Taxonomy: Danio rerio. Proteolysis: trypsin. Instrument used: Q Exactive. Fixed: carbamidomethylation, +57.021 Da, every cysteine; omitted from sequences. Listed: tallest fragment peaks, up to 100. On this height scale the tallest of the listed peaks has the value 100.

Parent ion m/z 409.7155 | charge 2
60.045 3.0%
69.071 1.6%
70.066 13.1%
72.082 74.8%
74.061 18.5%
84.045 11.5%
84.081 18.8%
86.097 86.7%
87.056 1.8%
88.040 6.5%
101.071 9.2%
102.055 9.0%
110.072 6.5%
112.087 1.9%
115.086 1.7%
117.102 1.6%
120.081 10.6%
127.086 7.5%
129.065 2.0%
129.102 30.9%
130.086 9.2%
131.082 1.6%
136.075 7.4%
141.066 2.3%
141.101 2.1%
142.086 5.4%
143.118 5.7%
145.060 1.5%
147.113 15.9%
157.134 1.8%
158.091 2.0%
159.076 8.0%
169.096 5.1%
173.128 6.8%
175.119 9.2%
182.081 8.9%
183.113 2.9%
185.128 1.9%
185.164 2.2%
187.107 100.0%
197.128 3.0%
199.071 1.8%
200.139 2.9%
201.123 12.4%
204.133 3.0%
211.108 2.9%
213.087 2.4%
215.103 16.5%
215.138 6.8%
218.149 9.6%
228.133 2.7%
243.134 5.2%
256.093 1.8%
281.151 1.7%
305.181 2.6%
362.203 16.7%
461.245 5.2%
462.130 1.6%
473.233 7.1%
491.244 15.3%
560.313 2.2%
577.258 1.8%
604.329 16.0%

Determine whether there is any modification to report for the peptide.
Nope.

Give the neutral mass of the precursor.
Neutral mass = 2 × (m/z − 1.00728) = 817.416 Da.

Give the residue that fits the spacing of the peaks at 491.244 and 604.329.
The match is leucine or isoleucine (L/I): gap 113.085, residue mass 113.084.

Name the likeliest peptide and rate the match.
DVIEGSAK (secure)

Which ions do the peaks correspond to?
147.113 (y1), 218.149 (y2), 305.181 (y3), 362.203 (y4), 491.244 (y5), 604.329 (y6), 215.103 (b2), 129.102 (y1-18), 130.086 (y1-17), 200.139 (y2-18), 201.123 (y2-17), 473.233 (y5-18), 88.040 (a1), 187.107 (a2), 131.082 (internal SA-28), 141.066 (internal SA-18), 145.060 (internal GS), 159.076 (internal SA), 215.138 (internal IE-28), 243.134 (internal IE), 60.045 (imm(S)), 72.082 (imm(V)), 84.045 (imm(E-18)), 84.081 (imm(K-17)), 86.097 (imm(L/I)), 102.055 (imm(E))

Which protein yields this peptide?
Alpha-2-macroglobulin-like isoform X1 (a2m2f, A0A8M1PZW5), residues 938 to 945 (not unique: other genes encoding it, 4).

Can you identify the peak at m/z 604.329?
The ion observed at m/z 604.329 is y6. It represents the last 6 residues (IEGSAK), charge 1+.